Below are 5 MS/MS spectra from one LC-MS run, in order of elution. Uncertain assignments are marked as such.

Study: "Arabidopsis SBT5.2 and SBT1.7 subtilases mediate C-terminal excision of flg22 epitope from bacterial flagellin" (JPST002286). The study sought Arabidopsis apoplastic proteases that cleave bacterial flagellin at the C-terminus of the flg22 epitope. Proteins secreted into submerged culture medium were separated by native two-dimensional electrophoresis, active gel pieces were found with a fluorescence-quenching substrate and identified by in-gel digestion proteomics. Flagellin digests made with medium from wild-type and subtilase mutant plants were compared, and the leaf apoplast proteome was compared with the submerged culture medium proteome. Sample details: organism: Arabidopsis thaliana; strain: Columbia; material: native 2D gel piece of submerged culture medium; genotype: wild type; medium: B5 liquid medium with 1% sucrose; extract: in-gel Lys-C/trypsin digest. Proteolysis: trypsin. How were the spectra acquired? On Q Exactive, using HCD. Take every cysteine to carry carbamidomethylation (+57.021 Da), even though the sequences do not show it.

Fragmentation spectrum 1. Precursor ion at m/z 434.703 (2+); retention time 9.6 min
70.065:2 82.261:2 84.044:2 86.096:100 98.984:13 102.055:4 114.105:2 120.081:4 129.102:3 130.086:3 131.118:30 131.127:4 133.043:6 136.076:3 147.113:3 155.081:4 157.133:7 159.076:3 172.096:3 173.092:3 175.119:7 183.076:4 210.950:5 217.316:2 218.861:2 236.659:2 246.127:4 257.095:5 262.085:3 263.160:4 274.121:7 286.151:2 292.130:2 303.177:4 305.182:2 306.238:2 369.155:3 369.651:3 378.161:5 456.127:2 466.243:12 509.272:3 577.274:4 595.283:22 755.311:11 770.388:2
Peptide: unassigned

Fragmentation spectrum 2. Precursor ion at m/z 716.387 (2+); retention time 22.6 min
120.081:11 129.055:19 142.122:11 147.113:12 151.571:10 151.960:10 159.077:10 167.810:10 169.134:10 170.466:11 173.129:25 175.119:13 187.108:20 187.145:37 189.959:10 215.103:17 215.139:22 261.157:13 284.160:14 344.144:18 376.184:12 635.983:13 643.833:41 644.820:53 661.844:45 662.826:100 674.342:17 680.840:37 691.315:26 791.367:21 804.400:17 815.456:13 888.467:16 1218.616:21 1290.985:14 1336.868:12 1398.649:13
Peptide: no reliable match

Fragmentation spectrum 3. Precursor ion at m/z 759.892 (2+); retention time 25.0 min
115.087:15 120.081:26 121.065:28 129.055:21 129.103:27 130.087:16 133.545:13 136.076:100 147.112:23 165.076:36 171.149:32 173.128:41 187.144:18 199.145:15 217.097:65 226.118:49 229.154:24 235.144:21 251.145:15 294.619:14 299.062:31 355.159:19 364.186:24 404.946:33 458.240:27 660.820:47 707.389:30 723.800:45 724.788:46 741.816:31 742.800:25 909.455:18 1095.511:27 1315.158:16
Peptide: VVPQECVWFVQK 75%
Annotation: y1+ 147.112, y5+ 707.389, y8+ 1095.511, y10++ 660.820, b2+ 199.145, y1-H2O+ 129.103, y1-NH3+ 130.087, a2+ 171.149, internal-PQE 355.159, F immonium 120.081

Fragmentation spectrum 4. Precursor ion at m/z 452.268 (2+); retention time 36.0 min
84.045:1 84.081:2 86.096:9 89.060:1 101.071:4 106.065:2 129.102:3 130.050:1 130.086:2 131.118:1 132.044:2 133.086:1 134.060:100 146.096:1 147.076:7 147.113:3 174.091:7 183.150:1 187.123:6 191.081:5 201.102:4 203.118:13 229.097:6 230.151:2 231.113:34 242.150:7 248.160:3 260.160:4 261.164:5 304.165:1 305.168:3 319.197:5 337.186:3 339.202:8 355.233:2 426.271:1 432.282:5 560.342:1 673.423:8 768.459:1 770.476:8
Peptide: unidentified

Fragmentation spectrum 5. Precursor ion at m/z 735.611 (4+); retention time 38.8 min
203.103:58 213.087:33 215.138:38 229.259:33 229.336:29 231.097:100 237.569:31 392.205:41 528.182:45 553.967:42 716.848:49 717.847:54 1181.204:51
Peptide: ETVLRDFM(+15.99)LRGENLQYWANGWLPD 55%
Annotation: b2+ 231.097, b2-H2O+ 213.087, a2+ 203.103